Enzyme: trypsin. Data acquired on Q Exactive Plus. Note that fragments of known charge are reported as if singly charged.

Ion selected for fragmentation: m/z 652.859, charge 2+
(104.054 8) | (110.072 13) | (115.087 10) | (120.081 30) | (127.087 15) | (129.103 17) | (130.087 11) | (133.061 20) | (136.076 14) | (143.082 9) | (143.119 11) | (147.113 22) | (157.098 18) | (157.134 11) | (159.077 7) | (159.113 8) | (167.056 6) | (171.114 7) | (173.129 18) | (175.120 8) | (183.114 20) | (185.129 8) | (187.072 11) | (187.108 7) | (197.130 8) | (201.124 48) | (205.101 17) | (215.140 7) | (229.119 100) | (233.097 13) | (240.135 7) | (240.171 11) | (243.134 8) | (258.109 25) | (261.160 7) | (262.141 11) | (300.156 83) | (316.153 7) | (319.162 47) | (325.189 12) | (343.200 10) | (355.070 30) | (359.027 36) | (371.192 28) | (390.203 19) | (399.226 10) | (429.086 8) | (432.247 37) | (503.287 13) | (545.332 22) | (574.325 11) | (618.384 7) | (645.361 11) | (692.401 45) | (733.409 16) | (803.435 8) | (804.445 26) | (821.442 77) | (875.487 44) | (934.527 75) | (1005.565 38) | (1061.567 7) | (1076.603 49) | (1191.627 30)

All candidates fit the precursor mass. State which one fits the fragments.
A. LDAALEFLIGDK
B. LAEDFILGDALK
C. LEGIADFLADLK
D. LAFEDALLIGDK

LDAALEFLIGDK, choice A. The b and y ions that match come to 15 for A, 4 for B, 7 for C and 7 for D.

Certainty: firm
Peak labels:
229.119,b2
300.156,b3
821.442,y7
934.527,y8
1076.603,y10
201.124,a2
319.162,y3
692.401,y6
1005.565,y9
432.247,y4
120.081,F immonium
1191.627,y11
371.192,b4
258.109,internal DAA
545.332,y5
147.113,y1
390.203,internal LEF
129.103,y1-18
503.287,y9(2+)
157.134,internal AL-28
130.087,y1-17
143.119,internal IG-28
262.141,y2
187.072,internal DA
115.087,internal AA-28
343.200,a4
399.226,internal LIGD
143.082,internal AA
243.134,internal LE
185.129,internal AL
803.435,y7-18
215.140,internal LE-28
159.077,internal DA-28
171.114,internal IG
261.160,internal FL